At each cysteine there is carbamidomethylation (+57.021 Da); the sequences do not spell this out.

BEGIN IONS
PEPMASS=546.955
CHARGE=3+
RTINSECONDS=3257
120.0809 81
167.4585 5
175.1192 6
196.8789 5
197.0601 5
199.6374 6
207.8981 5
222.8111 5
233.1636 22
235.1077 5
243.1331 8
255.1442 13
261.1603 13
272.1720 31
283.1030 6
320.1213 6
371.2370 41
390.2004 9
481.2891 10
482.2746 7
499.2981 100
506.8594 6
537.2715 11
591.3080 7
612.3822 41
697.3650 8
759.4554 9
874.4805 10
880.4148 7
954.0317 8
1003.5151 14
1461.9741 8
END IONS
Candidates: {"FLEFVEDFIQVPR": "99%"}
Mods: none
Elemental formula: C79H115N17O21
Monoisotopic mass: 1637.8453 Da
Measured neutral mass: 1637.843 Da
Order taken from the database: F1-L2
Interpreted peaks: y1 at 175.1192 | y2 at 272.1720 | y3 at 371.2370 | y4 at 499.2981 | y5 at 612.3822 | y6 at 759.4554 | y7 at 874.4805 | y8 at 1003.5151 | b2 at 261.1603 | b3 at 390.2004 | b4 at 537.2715 | b7 at 880.4148 | y2-NH3 at 255.1442 | y4-H2O at 481.2891 | y4-NH3 at 482.2746 | a2 at 233.1636 | LE internal at 243.1331 | imm(F) at 120.0809

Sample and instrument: Species of origin: Homo sapiens. Experimental condition: run type: fraction series; strain: Hep3B; material: cells; health: hepatocellular carcinoma; method: Q Exactive, data-dependent LC-MS/MS; fraction: fraction 17. Fragmentation was done with HCD.